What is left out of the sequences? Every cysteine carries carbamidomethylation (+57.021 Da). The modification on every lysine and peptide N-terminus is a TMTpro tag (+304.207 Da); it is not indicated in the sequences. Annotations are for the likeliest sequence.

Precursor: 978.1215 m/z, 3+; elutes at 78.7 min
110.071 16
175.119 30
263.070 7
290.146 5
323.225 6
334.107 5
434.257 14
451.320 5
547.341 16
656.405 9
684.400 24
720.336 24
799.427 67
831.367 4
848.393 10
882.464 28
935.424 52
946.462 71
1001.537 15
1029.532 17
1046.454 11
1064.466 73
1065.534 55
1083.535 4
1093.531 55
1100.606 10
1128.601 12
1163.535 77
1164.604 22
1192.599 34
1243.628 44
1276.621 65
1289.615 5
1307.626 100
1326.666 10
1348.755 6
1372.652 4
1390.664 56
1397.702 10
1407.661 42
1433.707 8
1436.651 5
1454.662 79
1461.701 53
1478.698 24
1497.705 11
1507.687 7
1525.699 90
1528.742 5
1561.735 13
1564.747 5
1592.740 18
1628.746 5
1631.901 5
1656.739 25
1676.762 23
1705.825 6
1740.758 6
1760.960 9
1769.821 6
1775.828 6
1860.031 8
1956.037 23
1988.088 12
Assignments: 175.12 y1 +R | 290.15 y2 +D | 720.34 y6 | 848.39 y7 +Q | 935.42 y8 +S | 1064.47 y9 +E | 1163.54 y10 +V | 1276.62 y11 +L | 1407.66 y12 +M | 1478.70 y13 +A | 1740.76 y15 +DM[Oxidation] | 434.26 b1 +E | 547.34 b2 +L | 684.40 b3 +H | 799.43 b4 +D | 946.46 b5 +M[Oxidation] | 1093.53 b6 +F | 1192.60 b7 +V | 1307.63 b8 +D | 1454.66 b9 +M[Oxidation] | 1525.70 b10 +A | 1656.74 b11 +M | 1769.82 b12 +L | 831.37 y7-NH3 | 1046.45 y9-H2O | 1561.74 y14-CH4SO | 1676.76 y15-CH4SO | 1775.83 y16-CH4SO | 882.46 b5-CH4SO | 1029.53 b6-CH4SO | 1128.60 b7-CH4SO | 1243.63 b8-CH4SO | 1289.62 b8-H2O | 1390.66 b9-CH4SO | 1436.65 b9-H2O | 1461.70 b10-CH4SO | 1507.69 b10-H2O | 1592.74 b11-CH4SO | 1705.83 b12-CH4SO | 656.41 a3 | 1065.53 a6 | 1164.60 a7 | 1497.71 a10 | 1628.75 a11 | 263.07 internal DM[Oxidation] | 334.11 internal DM[Oxidation]A | 110.07 immonium H
Best match: ELHDM[Oxidation]FVDM[Oxidation]AMLVESQGEMIDR
Confidence: very high, 99%
Monoisotopic mass: 2931.3447 Da; Precursor mass error: -0.7 ppm; Matched intensity: 91%; Bonds covered: 18 of 21; Protein match: Syntaxin-1B (Stx1b, P61265); Taxon: Rattus norvegicus; Measured neutral mass: 2931.343 Da

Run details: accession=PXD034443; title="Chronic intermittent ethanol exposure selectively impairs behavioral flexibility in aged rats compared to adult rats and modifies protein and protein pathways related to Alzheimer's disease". The sample was taken from Rattus norvegicus. Sample conditions: material: hippocampus; time: aged (70 weeks old at start); tmt mix: ethanol gavage and water gavage rats; fraction: 11. Digestion of the proteins employed trypsin. Instrument of acquisition: Q Exactive HF.